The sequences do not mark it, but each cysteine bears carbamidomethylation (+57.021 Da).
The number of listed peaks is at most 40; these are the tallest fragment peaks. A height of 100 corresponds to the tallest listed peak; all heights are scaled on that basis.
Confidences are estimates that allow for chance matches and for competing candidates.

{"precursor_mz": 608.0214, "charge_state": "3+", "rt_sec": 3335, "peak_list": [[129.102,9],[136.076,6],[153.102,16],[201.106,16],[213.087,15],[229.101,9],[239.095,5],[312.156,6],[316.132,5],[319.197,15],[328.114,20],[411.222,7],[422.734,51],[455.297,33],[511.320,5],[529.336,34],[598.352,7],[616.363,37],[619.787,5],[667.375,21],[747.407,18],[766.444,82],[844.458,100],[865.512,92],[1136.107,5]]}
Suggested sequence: KGVAVPDVVIPMSPLTAK, confident, 99%
PTMs: none; Elemental formula: C83H144N20O23S; Calculated monoisotopic mass: 1821.0434 Da; Intensity explained: 91%; Bond coverage: 9 of 17; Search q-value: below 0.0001; Organism: Caulobacter vibrioides; Precursor neutral mass: 1821.042 Da; Residues the ladder does not order: K1-V5, P6-D7, P14-L15, T16-K18
Peak assignments:
  844.458 y8
  865.512 b9
  766.444 b8
  422.734 y8++
  616.363 y6
  529.336 y5
  455.297 b5
  667.375 b7
  747.407 y7
  201.106 internal PM-CO
  319.197 y3
  213.087 internal PD
  129.102 y1-H2O
  229.101 internal PM
  411.222 internal VPDV
  598.352 y6-H2O
  312.156 internal VPD
  511.320 y5-H2O
  316.132 internal PMS

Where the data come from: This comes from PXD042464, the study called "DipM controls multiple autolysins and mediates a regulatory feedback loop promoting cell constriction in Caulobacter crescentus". Material from Caulobacter vibrioides was analysed. Conditions of this sample: strain: NA1000 derivative; material: cells; extract: anti-FLAG co-immunoprecipitation after formaldehyde crosslinking. The proteins had been digested by trypsin. Instrument: Q Exactive Plus, HCD.